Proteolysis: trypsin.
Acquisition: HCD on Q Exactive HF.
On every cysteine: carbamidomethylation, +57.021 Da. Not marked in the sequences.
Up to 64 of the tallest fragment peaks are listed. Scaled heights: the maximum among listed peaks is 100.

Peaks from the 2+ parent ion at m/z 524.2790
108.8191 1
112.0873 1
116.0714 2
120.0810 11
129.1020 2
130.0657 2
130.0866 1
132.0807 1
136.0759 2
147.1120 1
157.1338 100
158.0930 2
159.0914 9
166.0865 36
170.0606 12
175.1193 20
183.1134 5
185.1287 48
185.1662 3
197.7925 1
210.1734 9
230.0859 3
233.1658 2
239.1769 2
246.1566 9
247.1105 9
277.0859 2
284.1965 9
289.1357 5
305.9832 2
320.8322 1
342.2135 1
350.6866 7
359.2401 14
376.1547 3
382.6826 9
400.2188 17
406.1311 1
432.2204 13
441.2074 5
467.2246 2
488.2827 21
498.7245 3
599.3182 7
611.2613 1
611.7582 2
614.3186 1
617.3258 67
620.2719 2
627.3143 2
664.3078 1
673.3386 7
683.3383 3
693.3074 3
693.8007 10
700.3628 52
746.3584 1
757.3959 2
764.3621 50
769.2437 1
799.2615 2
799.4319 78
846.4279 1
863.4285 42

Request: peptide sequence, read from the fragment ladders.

The precursor, m/z 524.2790 with charge state 2+, has neutral mass 1046.543 Da.

Here is the y series, read from the C-terminus and starting from water plus a proton (19.018):
y1 175.1193: +156.1015 = R
y2 246.1566: +71.0373 = A
y3 359.2401: +113.0835 = L/I
y4 488.2827: +129.0426 = E
y5 617.3258: +129.0431 = E
y6 764.3621: +147.0363 = M(+15.99)
y7 863.4285: +99.0664 = V
From the end of the y ladder to the whole peptide (MH+): 184.12 = maybe A + L/I; order not shown

b ladder, starting at 1.007 for a proton, read from the N-terminus:
b2 185.1287: +184.1214 = maybe A + L/I; order not shown
b3 284.1965: +99.0678 = V

Reading, N- to C-terminus: <gap 184.1214>VM[Oxidation]EELAR (unresolved stretches are given as masses). Read L as L or I.

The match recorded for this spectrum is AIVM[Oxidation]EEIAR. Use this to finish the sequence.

184.1214: AI, 184.121 by calculation
The whole peptide comes to 1046.543 Da, against 1046.543 measured.

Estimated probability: 0.99
Ions assigned:
immonium R-NH3 112.0873
a2 157.1338
y1-NH3 158.0930
y1 175.1193
b2 185.1287
y2 246.1566
internal VM[Oxidation] 247.1105
internal M[Oxidation]E 277.0859
b3 284.1965
y3-NH3 342.2135
y6-CH4SO++ 350.6866
y3 359.2401
internal VM[Oxidation]E 376.1547
y6++ 382.6826
y7-CH4SO++ 400.2188
internal M[Oxidation]EE 406.1311
y7++ 432.2204
y4 488.2827
y5-H2O 599.3182
y5 617.3258
y6-CH4SO 700.3628
y6 764.3621
y7-CH4SO 799.4319
y7 863.4285